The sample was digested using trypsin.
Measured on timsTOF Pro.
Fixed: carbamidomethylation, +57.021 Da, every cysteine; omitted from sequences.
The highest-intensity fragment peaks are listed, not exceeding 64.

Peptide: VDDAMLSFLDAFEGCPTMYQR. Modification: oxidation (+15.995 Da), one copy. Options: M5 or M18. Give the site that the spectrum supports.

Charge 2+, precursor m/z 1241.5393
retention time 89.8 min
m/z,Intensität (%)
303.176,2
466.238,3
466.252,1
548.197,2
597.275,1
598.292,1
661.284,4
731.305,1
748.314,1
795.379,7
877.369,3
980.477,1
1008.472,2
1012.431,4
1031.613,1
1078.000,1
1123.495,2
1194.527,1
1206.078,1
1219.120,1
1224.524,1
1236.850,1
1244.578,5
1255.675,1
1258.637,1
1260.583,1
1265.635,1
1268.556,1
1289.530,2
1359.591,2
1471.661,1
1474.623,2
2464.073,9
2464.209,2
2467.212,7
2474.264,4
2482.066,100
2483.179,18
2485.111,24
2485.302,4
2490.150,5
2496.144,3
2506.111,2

The modification is placed on M5, which gives VDDAM(+15.99)LSFLDAFEGCPTMYQR. Take b6 at 661.284, y6 at 795.379 and y8 at 1012.431: this evidence fits M5 and not M18.

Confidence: 0.99
Peak annotations:
y2: 303.176
y3: 466.238
b5: 548.197
y4: 597.275
b6: 661.284
b7: 748.314
y6: 795.379
b8-H2O: 877.369
a9: 980.477
b9: 1008.472
y8: 1012.431
b10: 1123.495
b11: 1194.527
y11: 1359.591
y12: 1474.623
precursor: 2482.066